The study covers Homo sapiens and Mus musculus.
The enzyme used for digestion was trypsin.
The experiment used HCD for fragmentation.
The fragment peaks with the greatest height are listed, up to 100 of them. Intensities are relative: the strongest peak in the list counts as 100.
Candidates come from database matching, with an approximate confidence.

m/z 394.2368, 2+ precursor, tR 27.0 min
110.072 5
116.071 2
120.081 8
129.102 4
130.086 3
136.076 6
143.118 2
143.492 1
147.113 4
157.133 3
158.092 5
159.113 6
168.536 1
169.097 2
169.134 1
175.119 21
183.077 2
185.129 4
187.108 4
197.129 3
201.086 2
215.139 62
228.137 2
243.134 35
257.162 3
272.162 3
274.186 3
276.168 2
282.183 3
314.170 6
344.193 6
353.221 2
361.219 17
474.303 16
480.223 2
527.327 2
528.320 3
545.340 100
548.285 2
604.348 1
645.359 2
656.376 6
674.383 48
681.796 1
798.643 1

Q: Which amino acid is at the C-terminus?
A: Arginine (R).

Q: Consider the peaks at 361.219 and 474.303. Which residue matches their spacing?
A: Delta = 113.084; match: leucine or isoleucine (L/I) (residue mass 113.084).

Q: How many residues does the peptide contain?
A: It has 7 residues.

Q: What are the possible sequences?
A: LEALSVR
Confidence: firm

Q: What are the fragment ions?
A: 157.133 -> AL-CO internal | 158.092 -> y1-NH3 | 159.113 -> SV-CO internal | 169.097 -> SV-H2O internal | 175.119 -> y1 | 183.077 -> EA-H2O internal | 185.129 -> AL internal | 187.108 -> SV internal | 201.086 -> EA internal | 215.139 -> a2 | 243.134 -> b2 | 257.162 -> y2-NH3 | 272.162 -> ALS internal | 274.186 -> y2 | 314.170 -> b3 | 344.193 -> y3-NH3 | 361.219 -> y3 | 474.303 -> y4 | 527.327 -> y5-H2O | 545.340 -> y5 | 656.376 -> y6-H2O | 674.383 -> y6